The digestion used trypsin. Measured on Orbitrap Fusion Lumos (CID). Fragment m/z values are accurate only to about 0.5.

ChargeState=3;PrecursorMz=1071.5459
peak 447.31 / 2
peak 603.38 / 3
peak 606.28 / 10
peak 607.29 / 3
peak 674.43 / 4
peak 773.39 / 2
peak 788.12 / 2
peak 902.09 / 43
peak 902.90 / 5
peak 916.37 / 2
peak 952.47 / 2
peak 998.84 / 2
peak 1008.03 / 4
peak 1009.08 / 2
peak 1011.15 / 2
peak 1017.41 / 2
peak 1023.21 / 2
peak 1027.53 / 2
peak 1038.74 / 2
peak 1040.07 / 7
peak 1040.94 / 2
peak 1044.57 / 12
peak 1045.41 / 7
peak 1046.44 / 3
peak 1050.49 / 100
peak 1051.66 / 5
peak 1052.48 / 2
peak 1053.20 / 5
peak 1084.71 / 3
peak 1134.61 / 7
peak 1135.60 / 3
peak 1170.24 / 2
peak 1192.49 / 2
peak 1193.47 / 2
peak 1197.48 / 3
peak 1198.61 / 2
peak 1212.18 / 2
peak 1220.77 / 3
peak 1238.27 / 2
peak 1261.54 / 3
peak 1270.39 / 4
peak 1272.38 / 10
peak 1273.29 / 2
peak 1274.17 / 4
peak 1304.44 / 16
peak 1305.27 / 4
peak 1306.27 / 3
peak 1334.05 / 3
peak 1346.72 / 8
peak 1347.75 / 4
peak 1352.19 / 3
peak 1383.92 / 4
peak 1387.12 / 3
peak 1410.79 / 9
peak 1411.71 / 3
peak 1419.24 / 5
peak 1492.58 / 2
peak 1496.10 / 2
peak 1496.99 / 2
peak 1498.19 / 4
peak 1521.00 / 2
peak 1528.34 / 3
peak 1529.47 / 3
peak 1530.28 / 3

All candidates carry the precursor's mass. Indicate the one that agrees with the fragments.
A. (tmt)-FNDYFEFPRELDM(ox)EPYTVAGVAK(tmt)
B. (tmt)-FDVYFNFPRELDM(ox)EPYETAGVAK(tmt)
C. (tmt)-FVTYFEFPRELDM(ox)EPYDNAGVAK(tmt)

A
How many b and y ions match? 23 for A, 8 for B and 10 for C.

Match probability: 99%
Marked peaks: {"y2": 447.31, "y4": 603.38, "b3": 606.28, "b3 M+1": 607.29, "y5": 674.43, "b12++": 902.09, "b5": 916.37, "b14++": 1040.07, "y17++": 1084.71, "y9": 1134.61, "y9 M+1": 1135.60, "b16++": 1170.24, "b7": 1192.49, "b7 M+1": 1193.47, "b17++": 1220.77, "y20++": 1304.44, "b20++": 1334.05, "y11": 1410.79, "y11 M+1": 1411.71}